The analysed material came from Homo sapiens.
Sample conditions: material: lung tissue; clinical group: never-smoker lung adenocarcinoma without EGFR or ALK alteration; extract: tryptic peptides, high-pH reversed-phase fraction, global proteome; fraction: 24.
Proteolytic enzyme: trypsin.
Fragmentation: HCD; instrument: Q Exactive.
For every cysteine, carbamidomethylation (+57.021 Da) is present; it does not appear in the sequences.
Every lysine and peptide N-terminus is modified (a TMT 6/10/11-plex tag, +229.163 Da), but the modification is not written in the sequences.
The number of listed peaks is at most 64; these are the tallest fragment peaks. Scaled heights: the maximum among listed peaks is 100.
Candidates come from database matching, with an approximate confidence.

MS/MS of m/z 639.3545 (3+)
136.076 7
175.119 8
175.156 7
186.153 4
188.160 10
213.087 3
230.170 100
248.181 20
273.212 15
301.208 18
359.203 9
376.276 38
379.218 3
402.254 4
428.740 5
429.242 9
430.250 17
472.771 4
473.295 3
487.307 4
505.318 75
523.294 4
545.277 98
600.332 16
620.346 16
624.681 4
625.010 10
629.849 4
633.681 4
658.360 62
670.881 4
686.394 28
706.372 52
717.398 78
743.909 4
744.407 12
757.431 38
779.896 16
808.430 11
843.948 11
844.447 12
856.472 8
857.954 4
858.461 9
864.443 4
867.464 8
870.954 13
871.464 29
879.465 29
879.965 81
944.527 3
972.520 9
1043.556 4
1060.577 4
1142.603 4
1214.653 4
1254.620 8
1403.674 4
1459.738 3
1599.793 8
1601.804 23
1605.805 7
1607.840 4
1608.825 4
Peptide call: AEDIVNTARPDEK, probability 99%
Calculated monoisotopic mass: 1915.0417 Da; Matched intensity: 65%; Bond coverage: 12 of 12; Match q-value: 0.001; Protein: Alpha-actinin-4 (ACTN4, O43707); Peptide ends: one end was not made by the enzyme; Residues the ladder does not order: none
Fragment matches:
y1+ +K 376.276
y2+ +E 505.318
y3+ +D 620.346
y4+ +P 717.398
y4++ 359.203
y6+ +AR 944.527
y6++ 472.771
y7++ +T 523.294
y9++ +VN 629.849
y10++ +I 686.394
y11++ +D 743.909
y12++ +E 808.430
b1+ +A 301.208
b2+ +E 430.250
b3+ +D 545.277
b4+ +I 658.360
b5+ +V 757.431
b7+ +NT 972.520
b8+ +A 1043.556
b9++ +R 600.332
b11++ +PD 706.372
y2-H2O+ 487.307
y5-NH3+ 856.472
y5-NH3++ 428.740
y8-NH3+ 1142.603
a1+ 273.212
a2+ 402.254
parent-NH3+++ 633.681
int(PD) 213.087
intact tag 230.170